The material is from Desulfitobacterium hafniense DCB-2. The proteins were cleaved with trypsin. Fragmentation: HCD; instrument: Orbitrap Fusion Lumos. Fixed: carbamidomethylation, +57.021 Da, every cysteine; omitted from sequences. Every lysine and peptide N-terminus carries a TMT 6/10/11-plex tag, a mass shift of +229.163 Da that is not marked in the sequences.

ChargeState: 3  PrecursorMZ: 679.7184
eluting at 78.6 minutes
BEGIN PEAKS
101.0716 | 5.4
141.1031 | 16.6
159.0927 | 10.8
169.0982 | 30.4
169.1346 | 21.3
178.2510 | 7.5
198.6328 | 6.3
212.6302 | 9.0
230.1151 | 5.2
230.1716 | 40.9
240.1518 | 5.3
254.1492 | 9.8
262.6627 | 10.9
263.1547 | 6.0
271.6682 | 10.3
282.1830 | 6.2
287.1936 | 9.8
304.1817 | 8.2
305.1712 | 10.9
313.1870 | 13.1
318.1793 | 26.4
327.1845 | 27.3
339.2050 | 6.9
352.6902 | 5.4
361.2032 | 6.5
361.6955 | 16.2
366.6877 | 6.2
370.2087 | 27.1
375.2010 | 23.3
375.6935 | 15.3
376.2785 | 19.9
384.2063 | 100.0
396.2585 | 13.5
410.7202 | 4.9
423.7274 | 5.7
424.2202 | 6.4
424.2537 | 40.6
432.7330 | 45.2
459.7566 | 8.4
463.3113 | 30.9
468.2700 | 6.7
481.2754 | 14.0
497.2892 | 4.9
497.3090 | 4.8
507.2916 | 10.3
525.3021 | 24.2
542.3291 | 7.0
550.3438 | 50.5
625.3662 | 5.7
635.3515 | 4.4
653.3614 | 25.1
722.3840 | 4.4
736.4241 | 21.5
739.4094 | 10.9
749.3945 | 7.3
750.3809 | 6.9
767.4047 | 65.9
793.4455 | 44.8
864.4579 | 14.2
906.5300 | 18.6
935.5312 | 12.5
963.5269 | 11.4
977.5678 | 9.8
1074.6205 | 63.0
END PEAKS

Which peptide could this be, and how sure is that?
GHTQNPVPALGWSSK (confident, 99%)

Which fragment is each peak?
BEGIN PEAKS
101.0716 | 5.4 [imm Q]
141.1031 | 16.6 [internal PA-CO]
159.0927 | 10.8 [imm W]
169.0982 | 30.4 [internal PA]
169.1346 | 21.3 [unassigned]
178.2510 | 7.5 [unassigned]
198.6328 | 6.3 [unassigned]
212.6302 | 9.0 [b2++]
230.1151 | 5.2 [internal TQ]
230.1716 | 40.9 [tag ion]
240.1518 | 5.3 [unassigned]
254.1492 | 9.8 [b3-H2O++]
262.6627 | 10.9 [unassigned]
263.1547 | 6.0 [b3++]
271.6682 | 10.3 [unassigned]
282.1830 | 6.2 [internal PAL]
287.1936 | 9.8 [b1]
304.1817 | 8.2 [unassigned]
305.1712 | 10.9 [unassigned]
313.1870 | 13.1 [unassigned]
318.1793 | 26.4 [b4-H2O++]
327.1845 | 27.3 [b4++]
339.2050 | 6.9 [internal PALG]
352.6902 | 5.4 [unassigned]
361.2032 | 6.5 [unassigned]
361.6955 | 16.2 [unassigned]
366.6877 | 6.2 [unassigned]
370.2087 | 27.1 [unassigned]
375.2010 | 23.3 [b5-H2O++]
375.6935 | 15.3 [b5-NH3++]
376.2785 | 19.9 [y1]
384.2063 | 100.0 [b5++]
396.2585 | 13.5 [a2]
410.7202 | 4.9 [unassigned]
423.7274 | 5.7 [b6-H2O++]
424.2202 | 6.4 [b6-NH3++]
424.2537 | 40.6 [b2]
432.7330 | 45.2 [b6++]
459.7566 | 8.4 [unassigned]
463.3113 | 30.9 [y2]
468.2700 | 6.7 [unassigned]
481.2754 | 14.0 [unassigned]
497.2892 | 4.9 [unassigned]
497.3090 | 4.8 [a3]
507.2916 | 10.3 [b3-H2O]
525.3021 | 24.2 [b3]
542.3291 | 7.0 [unassigned]
550.3438 | 50.5 [y3]
625.3662 | 5.7 [a4]
635.3515 | 4.4 [b4-H2O]
653.3614 | 25.1 [b4]
722.3840 | 4.4 [unassigned]
736.4241 | 21.5 [y4]
739.4094 | 10.9 [a5]
749.3945 | 7.3 [b5-H2O]
750.3809 | 6.9 [b5-NH3]
767.4047 | 65.9 [b5]
793.4455 | 44.8 [y5]
864.4579 | 14.2 [b6]
906.5300 | 18.6 [y6]
935.5312 | 12.5 [a7]
963.5269 | 11.4 [b7]
977.5678 | 9.8 [y7]
1074.6205 | 63.0 [y8]
END PEAKS